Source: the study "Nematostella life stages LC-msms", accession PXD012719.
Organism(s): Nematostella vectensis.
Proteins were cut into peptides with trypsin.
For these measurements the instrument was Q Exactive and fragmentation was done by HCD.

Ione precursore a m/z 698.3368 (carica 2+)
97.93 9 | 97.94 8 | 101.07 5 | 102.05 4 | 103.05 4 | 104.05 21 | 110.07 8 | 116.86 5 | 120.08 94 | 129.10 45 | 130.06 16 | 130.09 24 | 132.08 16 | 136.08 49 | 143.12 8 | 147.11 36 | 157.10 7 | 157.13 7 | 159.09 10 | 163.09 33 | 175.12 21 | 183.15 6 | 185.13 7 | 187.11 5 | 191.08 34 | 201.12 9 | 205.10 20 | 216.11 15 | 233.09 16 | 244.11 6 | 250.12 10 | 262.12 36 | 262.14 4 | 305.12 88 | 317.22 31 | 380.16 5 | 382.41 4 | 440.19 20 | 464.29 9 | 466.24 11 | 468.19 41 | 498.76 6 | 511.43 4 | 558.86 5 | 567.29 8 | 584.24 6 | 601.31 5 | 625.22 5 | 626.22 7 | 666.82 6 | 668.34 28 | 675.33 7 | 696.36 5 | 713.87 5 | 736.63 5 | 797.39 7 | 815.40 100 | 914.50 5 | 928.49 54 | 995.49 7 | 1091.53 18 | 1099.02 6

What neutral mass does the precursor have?
(m/z − 1.00728) × 2 = 1394.659 Da.

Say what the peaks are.
120.08: imm F, 136.08: imm Y, 163.09: a1, 175.12: y1, 191.08: b1, 305.12: b2, 440.19: a3, 466.24: y4, 468.19: b3, 567.29: y5, 668.34: y6, 797.39: y7-H2O, 815.40: y7, 928.49: y8

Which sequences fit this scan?
(carb)-FNYIFTTGFSR (high)

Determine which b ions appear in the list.
b1, b2 and b3.

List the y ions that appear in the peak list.
y1, y4, y5, y6, y7 and y8.